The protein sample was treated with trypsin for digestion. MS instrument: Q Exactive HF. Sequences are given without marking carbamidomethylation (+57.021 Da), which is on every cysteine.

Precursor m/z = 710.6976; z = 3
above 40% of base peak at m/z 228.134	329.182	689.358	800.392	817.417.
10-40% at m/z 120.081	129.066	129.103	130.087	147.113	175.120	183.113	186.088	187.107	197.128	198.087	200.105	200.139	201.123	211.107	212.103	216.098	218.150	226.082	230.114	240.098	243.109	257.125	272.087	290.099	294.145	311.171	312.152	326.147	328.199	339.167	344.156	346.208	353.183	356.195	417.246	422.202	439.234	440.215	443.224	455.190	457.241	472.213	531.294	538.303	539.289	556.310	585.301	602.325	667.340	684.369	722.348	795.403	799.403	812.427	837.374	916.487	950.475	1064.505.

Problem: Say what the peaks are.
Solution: y1 at 147.113; y2 at 218.150; y3 at 346.208; y4 at 417.246; y5 at 531.294; y6 at 602.325; y7 at 689.358; y8 at 817.417; y9 at 916.487; b2 at 228.134; b3 at 329.182; b4 at 457.241; b5 at 556.310; b6 at 684.369; b7 at 812.427; y1-H2O at 129.103; y1-NH3 at 130.087; y2-NH3 at 201.123; y3-H2O at 328.199; y6-NH3 at 585.301; y8-H2O at 799.403; y8-NH3 at 800.392; b2-NH3 at 211.107; b3-H2O at 311.171; b3-NH3 at 312.152; b4-H2O at 439.234; b4-NH3 at 440.215; b5-H2O at 538.303; b6-NH3 at 667.340; b7-NH3 at 795.403; a2 at 200.139; int AN at 186.088; int NT-H2O at 198.087; int AQ at 200.105; int TQ-H2O at 212.103; int NT at 216.098; int TQ at 230.114; int QQ at 257.125; int SSD-H2O at 272.087; int SSD at 290.099; int NTQ-H2O at 326.147; int NTQ at 344.156; int QVQ at 356.195; int NTQV at 443.224

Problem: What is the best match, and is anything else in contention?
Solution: LNTQVQQLSSDVQSANAQAK
How sure: high, 99%
Alternative assignments: none